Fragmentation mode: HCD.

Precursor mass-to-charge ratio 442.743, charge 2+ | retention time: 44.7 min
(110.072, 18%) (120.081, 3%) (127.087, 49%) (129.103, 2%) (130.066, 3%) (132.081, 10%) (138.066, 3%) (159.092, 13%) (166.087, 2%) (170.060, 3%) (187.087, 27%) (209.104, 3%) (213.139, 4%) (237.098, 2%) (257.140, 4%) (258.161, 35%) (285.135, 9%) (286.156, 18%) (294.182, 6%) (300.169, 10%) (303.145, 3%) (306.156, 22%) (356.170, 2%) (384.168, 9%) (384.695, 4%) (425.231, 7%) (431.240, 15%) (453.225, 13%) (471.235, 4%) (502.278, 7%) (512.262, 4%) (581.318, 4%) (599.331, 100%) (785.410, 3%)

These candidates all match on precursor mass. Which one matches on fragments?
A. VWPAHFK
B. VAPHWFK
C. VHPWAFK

VWPAHFK, option A.

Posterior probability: 99%
Peak annotations: y2 at 294.182 | y3 at 431.240 | y4 at 502.278 | y5 at 599.331 | y5++ at 300.169 | y6 at 785.410 | b2 at 286.156 | y1-H2O at 129.103 | y6-NH3++ at 384.695 | a2 at 258.161 | internal AH at 209.104 | internal HF-CO at 257.140 | internal HF at 285.135 | internal PAH at 306.156 | internal AHF at 356.170 | internal PAHF at 453.225 | imm H at 110.072 | imm F at 120.081 | imm W at 159.092